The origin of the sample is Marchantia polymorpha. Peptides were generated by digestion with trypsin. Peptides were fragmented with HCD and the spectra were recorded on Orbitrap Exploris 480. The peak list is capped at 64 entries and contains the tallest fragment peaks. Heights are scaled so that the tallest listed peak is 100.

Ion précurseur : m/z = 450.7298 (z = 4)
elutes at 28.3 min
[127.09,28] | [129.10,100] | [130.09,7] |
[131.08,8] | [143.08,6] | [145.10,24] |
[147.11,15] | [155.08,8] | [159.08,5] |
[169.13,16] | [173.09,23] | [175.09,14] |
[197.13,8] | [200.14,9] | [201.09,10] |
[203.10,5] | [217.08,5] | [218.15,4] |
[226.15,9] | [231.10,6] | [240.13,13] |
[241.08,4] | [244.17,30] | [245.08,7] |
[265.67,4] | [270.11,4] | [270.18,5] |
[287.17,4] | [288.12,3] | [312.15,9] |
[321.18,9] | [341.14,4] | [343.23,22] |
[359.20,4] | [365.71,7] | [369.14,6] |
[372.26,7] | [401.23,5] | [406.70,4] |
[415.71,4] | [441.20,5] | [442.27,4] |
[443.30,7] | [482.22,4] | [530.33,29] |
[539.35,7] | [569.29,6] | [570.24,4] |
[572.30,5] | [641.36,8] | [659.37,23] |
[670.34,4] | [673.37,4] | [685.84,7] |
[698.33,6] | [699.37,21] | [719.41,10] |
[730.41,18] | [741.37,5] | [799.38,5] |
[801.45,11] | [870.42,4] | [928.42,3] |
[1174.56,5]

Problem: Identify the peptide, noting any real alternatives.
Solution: ATEKPVDEEAAESAKPK (confident)

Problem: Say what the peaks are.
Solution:
ion	m/z
y1-H2O	129.10
y1-NH3	130.09
a2	145.10
y1	147.11
b2-H2O	155.08
b2	173.09
y2-H2O	226.15
y2	244.17
y5 2+	265.67
AES-H2O internal	270.11
SAK internal	287.17
AES internal	288.12
PVD internal	312.15
y6-H2O 2+	321.18
y7 2+	365.71
y3	372.26
y8 2+	401.23
PVDE internal	441.20
y4	443.30
y5	530.33
PVDEE internal	570.24
y6-H2O	641.36
y6	659.37
y13 2+	685.84
y7	730.41
b7	741.37
y8	801.45
b8	870.42
y11	1174.56

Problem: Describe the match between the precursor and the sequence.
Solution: Error -2.7 ppm vs. calculated m/z 450.7310.

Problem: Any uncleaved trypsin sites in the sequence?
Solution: Zero missed sites.